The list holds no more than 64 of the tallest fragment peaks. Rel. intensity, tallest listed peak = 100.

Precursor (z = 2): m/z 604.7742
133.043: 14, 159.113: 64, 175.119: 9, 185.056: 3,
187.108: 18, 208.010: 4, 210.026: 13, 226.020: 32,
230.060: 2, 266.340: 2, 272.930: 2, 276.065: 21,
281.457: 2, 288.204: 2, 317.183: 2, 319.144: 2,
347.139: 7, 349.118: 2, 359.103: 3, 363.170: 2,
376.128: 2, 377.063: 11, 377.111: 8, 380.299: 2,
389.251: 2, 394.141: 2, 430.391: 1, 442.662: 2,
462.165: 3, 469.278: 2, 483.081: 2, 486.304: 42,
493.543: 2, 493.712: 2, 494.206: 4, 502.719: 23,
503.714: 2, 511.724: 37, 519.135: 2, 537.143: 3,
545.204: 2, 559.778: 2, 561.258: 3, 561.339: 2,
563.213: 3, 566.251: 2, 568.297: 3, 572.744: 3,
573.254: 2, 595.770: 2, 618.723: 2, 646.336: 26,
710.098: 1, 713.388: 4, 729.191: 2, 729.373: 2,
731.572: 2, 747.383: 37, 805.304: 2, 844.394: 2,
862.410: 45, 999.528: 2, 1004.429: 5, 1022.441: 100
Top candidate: SVC(cam)DTC(cam)PTIR
Reliability: 0.99
Modified residues: carbamidomethylation on C3 and carbamidomethylation on C6 | Monoisotopic mass: 1207.5325 Da | Intensity explained: 80% | Backbone bonds with an ion: 9 of 9 | Protein match: Hydrogenase, group 3, VhuG subunit (cbdbA596, A0A916KM36) | Measured neutral mass: 1207.534 Da | Residues whose order the peaks leave open: none
Peak identities: 175.12 (y1), 288.20 (y2), 389.25 (y3), 486.30 (y4), 646.34 (y5), 747.38 (y6), 862.41 (y7), 1022.44 (y8), 511.72 (y8^2), 561.26 (y9^2), 187.11 (b2), 347.14 (b3), 462.17 (b4), 563.21 (b5), 469.28 (y4-NH3), 729.37 (y6-H2O), 844.39 (y7-H2O), 1004.43 (y8-H2O), 502.72 (y8-H2O^2), 545.20 (b5-H2O), 159.11 (a2), 319.14 (a3), 595.77 (p-H2O^2), 276.07 (internal-C(cam)D), 359.10 (internal-C(cam)DT-H2O), 377.11 (internal-C(cam)DT), 537.14 (internal-C(cam)DTC(cam)), 133.04 (Imm-C(cam))

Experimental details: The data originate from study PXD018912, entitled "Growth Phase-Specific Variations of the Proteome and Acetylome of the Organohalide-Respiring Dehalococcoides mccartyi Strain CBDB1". The sample derives from Dehalococcoides mccartyi CBDB1. Sample details: strain: CBDB1; material: cells; medium: carbonate-buffered synthetic medium with acetate, hydrogen and 1,2,3-trichlorobenzene. The protein sample was treated with trypsin for digestion.